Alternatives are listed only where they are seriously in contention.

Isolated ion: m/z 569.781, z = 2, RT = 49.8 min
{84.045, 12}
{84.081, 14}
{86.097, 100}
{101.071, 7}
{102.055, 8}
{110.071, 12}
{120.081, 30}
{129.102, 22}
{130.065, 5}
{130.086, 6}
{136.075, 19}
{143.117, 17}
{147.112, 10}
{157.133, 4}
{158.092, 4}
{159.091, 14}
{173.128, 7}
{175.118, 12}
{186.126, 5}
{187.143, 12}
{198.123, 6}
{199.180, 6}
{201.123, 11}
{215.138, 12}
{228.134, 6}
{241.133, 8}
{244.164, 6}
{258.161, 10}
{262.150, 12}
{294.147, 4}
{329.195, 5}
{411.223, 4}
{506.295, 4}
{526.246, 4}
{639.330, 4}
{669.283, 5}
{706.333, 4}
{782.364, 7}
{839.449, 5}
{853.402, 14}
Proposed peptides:
- WVFTDVESR (confidence 0.99)
Calculated mass: 1137.5455 Da
Intensity explained: 27%
Residues whose order the peaks leave open: W1-V2, T4-E7
Ions assigned:
imm E-18: 84.05
imm E: 102.06
imm F: 120.08
y1-17: 158.09
imm W: 159.09
y1: 175.12
a2: 258.16
y2: 262.15
y5-18^2: 294.15
y6: 706.33
y7: 853.40

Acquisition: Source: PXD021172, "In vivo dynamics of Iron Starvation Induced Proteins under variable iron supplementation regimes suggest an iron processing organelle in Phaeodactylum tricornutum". Source organism: Phaeodactylum tricornutum. Sample conditions: material: cells. Cleaved with trypsin. The instrument was Q Exactive Plus.